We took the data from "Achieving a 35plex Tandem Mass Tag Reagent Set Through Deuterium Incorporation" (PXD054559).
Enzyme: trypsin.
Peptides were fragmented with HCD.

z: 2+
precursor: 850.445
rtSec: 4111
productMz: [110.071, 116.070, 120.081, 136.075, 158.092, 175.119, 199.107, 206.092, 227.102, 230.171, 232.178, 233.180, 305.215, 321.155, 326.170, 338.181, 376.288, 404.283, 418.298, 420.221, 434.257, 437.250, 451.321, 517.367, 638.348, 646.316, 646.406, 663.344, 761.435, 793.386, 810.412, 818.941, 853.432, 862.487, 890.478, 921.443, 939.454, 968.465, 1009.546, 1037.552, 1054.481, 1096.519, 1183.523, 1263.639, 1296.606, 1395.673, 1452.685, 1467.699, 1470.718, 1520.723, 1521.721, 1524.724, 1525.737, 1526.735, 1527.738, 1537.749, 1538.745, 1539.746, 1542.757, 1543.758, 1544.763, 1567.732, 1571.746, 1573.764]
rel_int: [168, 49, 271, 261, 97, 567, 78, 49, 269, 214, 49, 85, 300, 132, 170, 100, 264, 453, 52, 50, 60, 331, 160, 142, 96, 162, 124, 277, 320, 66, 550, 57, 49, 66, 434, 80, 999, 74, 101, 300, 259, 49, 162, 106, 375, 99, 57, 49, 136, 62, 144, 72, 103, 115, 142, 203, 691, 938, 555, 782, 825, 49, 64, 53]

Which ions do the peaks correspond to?
* 120.081 = F immonium
* 136.075 = Y immonium
* 158.092 = y1-NH3
* 175.119 = y1
* 199.107 = PE-CO internal
* 227.102 = PE internal
* 305.215 = whole tag
* 321.155 = y2-NH3
* 326.170 = PEV internal
* 338.181 = y2
* 376.288 = a1
* 404.283 = b1
* 420.221 = y3-NH3
* 437.250 = y3
* 517.367 = b2
* 646.316 = y5-NH3
* 646.406 = b3
* 663.344 = y5
* 761.435 = b4
* 793.386 = y6-NH3
* 810.412 = y6
* 862.487 = a5
* 890.478 = b5
* 921.443 = y7-H2O
* 939.454 = y7
* 1009.546 = a6
* 1037.552 = b6
* 1054.481 = y8
* 1183.523 = y9
* 1263.639 = b8
* 1296.606 = y10

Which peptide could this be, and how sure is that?
(tmtpro)-VLEDEFPEVYR
Confidence: 99%
Other candidates: none in contention